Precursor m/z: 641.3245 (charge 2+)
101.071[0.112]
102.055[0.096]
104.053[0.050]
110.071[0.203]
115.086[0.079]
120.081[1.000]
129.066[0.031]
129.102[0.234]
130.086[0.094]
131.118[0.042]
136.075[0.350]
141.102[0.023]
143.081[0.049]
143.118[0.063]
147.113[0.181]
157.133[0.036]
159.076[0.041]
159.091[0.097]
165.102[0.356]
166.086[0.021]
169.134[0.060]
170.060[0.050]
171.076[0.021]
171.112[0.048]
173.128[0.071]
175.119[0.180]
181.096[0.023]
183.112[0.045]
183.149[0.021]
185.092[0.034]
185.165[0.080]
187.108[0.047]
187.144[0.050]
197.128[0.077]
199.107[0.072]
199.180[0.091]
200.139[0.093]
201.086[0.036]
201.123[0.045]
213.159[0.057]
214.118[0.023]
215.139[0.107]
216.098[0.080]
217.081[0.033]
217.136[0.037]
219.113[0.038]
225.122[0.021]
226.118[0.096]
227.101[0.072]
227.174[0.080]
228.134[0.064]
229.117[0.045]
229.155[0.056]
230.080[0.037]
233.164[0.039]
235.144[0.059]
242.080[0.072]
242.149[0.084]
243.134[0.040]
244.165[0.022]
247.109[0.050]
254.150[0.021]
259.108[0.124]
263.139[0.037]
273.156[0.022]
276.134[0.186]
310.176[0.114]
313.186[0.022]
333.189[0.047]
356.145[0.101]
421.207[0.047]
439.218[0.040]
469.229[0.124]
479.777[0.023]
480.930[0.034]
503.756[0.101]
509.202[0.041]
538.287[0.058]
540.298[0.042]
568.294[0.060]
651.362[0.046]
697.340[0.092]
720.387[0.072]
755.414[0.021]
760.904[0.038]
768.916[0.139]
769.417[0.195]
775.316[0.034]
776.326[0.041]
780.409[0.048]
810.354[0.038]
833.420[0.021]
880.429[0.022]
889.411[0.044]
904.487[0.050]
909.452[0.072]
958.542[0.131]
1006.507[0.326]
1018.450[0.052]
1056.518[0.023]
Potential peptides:
1) FQPEELVEYK (confidence 0.99)
Elemental formula: C60H88N12O19
Precursor mass error: +4.3 ppm
Explained intensity: 44%
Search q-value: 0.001
Protein: Nucleoside diphosphate kinase A (Nme1, P15532)
Cleavage: one end was not made by the enzyme
Matched peaks: 101.07 immonium Q, 102.06 immonium E, 120.08 immonium F, 129.10 y1-18, 130.09 y1-17, 136.08 immonium Y, 147.11 y1, 259.11 b2-17, 276.13 b2, 310.18 y2, 356.15 internal PEE, 421.21 y3-18, 439.22 y3, 469.23 internal PEEL, 503.76 y8^2+, 538.29 y4, 568.29 internal PEELV, 651.36 y5, 697.34 internal PEELVE, 780.41 y6, 909.45 y7, 1006.51 y8

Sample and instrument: Species: Mus musculus. Experimental condition: material: whole brain; genotype: wild type (Grb2 fl/fl control). The protein sample was treated with trypsin for digestion. The fragmentation method was HCD, and the measurements were made on Q Exactive Plus.